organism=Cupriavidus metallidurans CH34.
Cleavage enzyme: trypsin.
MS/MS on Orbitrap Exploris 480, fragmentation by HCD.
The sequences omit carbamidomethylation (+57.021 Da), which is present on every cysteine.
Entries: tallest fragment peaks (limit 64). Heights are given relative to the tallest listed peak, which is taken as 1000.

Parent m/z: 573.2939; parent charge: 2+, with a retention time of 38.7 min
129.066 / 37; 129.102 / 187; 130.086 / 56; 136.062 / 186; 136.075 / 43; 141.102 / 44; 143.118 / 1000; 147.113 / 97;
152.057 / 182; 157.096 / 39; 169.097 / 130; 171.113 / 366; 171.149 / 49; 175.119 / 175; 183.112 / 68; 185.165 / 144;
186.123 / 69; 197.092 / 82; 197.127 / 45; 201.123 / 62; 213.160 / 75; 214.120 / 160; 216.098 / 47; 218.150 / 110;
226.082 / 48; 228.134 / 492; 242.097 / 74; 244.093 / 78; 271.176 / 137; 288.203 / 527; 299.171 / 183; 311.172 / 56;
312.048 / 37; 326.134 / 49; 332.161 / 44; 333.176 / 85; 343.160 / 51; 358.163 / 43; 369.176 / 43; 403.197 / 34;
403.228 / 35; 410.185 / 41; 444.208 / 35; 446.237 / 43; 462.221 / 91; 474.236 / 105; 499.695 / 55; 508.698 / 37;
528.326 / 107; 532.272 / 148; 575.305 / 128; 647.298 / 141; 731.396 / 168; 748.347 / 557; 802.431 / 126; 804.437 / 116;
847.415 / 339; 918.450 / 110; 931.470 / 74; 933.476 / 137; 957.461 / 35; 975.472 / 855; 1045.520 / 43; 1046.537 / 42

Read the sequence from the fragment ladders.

The precursor ion at m/z 573.2939 carries charge 2+, so its neutral mass is 1144.573 Da.

From the C-terminus, the y series, with water plus one proton (19.018) as its origin:
y1 175.119: +156.101 = R
y2 288.203: +113.084 = L/I
y3 403.228: +115.025 = D
y4 532.272: +129.044 = E
y5 647.298: +115.026 = D
y6 748.347: +101.049 = T
y7 847.415: +99.068 = V
y8 918.450: +71.035 = A
y9 975.472: +57.022 = G
Gap from the last y ion to MH+: 170.11 = a gap, perhaps A + V, or G + L/I

b ladder as read from the N-terminus, with a proton (1.007) as the base:
b2 171.113: +170.106 = a gap, perhaps A + V, or G + L/I
b3 228.134: +57.021 = G
b4 299.171: +71.037 = A

So far the sequence reads [170.106]GAVTDEDLR, with masses in place of the unread parts. I and L are not distinguished.

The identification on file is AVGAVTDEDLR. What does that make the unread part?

170.106 Da is AV, whose residues add up to 170.106.
The peptide's calculated mass is 1144.572 Da.

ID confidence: 99%
Annotated peaks: 175.119 is y1 | 288.203 is y2 | 403.228 is y3 | 532.272 is y4 | 647.298 is y5 | 748.347 is y6 | 847.415 is y7 | 918.450 is y8 | 975.472 is y9 | 171.113 is b2 | 228.134 is b3 | 299.171 is b4 | 271.176 is y2-NH3 | 957.461 is y9-H2O | 143.118 is a2 | 129.066 is internal GA | 129.102 is internal VG-CO | 157.096 is internal VG | 183.112 is internal VT-H2O | 201.123 is internal VT | 358.163 is internal EDL